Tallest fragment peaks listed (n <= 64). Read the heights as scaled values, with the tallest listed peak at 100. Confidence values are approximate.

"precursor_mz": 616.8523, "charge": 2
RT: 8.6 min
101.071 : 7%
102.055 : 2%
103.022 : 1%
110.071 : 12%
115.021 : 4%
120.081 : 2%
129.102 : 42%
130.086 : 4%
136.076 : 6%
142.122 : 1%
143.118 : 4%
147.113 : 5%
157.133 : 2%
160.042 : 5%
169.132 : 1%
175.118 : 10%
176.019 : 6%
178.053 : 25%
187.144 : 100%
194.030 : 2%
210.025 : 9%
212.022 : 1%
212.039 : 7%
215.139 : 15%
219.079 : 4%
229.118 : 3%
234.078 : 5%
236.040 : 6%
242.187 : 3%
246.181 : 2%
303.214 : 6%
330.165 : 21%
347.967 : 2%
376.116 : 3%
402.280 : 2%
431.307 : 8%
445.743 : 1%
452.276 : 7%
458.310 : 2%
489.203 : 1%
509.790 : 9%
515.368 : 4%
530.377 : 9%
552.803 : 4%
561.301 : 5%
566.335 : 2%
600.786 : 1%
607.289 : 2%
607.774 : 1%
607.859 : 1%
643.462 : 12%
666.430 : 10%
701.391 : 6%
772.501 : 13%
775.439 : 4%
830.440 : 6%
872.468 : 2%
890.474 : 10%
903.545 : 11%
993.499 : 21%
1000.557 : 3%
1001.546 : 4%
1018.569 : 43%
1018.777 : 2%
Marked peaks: [(147.113, "y1"), (303.214, "y2"), (431.307, "y3"), (530.377, "y4"), (643.462, "y5"), (772.501, "y6"), (903.545, "y7"), (452.276, "y7^2+"), (1018.569, "y8"), (509.790, "y8^2+"), (566.335, "y9^2+"), (215.139, "b2"), (330.165, "b3"), (129.102, "y1-H2O"), (130.086, "y1-NH3"), (1000.557, "y8-H2O"), (1001.546, "y8-NH3"), (187.144, "a2"), (229.118, "ID internal"), (376.116, "DME internal"), (489.203, "IDME internal"), (102.055, "immonium E")]
Likeliest peptide: TIDMELVKRK
Estimated confidence: confident
Next best: none found
Mods: none
Formula: C53H97N15O16S
Precursor mass error: -4.7 ppm
Share of listed intensity explained: 61%
Backbone bonds with an ion: 9 of 9
Source protein: Transforming growth factor beta-1 proprotein (TGFB1, P01137)
Residues: 35-44
Species: Homo sapiens
Neutral mass: 1231.690 Da
Order not fixed by the main ion series: none

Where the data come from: Sample origin: Homo sapiens. Conditions of this sample: material: recombinant latency-associated peptide of TGF-beta1. Peptides were generated by digestion with trypsin. Fragmentation by HCD.